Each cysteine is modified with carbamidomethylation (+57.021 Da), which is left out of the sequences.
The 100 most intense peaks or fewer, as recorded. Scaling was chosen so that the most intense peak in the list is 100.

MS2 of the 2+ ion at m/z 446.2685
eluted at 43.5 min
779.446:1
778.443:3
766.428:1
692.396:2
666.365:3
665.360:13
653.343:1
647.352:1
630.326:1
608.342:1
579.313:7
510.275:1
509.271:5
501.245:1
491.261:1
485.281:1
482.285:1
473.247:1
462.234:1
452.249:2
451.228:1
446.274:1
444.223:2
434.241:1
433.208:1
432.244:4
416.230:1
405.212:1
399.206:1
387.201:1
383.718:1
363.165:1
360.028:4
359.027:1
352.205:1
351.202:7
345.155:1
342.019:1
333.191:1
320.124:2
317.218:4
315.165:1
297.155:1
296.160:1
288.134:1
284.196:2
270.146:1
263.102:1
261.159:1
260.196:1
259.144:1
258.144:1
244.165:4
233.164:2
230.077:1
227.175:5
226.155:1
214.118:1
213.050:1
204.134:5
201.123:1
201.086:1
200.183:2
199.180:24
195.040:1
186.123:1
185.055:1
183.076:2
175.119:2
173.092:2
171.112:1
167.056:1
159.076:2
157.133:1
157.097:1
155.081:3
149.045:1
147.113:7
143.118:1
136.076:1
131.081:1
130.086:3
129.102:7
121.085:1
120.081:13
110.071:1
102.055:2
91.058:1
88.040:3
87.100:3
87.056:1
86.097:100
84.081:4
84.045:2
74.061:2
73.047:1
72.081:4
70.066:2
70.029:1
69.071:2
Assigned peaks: 72.081: V immonium | 74.061: T immonium | 84.081: K-NH3 immonium | 86.097: L/I immonium | 87.100: L/I immonium isotope | 120.081: F immonium | 121.085: F immonium isotope | 129.102: y1-H2O+ | 130.086: y1-NH3+ | 131.081: internal-GT-CO | 143.118: internal-LG-CO | 147.113: y1+ | 157.097: internal-GV | 159.076: internal-GT | 171.112: internal-LG | 186.123: y2-H2O+ | 199.180: a2+ | 200.183: a2+ isotope | 204.134: y2+ | 214.118: internal-GVG | 227.175: b2+ | 258.144: internal-VGT | 284.196: b3+ | 296.160: y6-NH3++ | 315.165: internal-GVGT | 333.191: y3-H2O+ | 351.202: y3+ | 352.205: y3+ isotope | 363.165: internal-GTFG | 405.212: internal-VGTF | 434.241: y4-H2O+ | 452.249: y4+ | 491.261: y5-H2O+ | 509.271: y5+ | 510.275: y5+ isotope | 608.342: y6+ | 647.352: y7-H2O+ | 665.360: y7+ | 666.365: y7+ isotope | 778.443: y8+ | 779.446: y8+ isotope
Proposed sequence: ILGVGTFGK [confident]
Modified residues: none | Calculated mass: 890.5226 Da | Error: -0.1 ppm | Explained intensity: 74% | Bonds covered: 8 of 8
Apparently also in the isolation window: EALFDGIK (2+, m/z 446.74): 201.086: b2+ | 260.196: y2+ | 317.218: y3+ | 432.244: y4+ | 579.313: y5+ | 692.396: y6+

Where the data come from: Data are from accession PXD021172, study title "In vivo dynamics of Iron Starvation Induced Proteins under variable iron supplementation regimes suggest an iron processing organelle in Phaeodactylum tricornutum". Sample from Phaeodactylum tricornutum. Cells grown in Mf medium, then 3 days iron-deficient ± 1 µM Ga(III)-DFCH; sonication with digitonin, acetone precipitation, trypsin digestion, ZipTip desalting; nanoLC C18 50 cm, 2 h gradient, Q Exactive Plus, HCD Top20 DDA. Sample conditions: material: cells. The peptides result from digestion with trypsin. The instrument was Q Exactive Plus.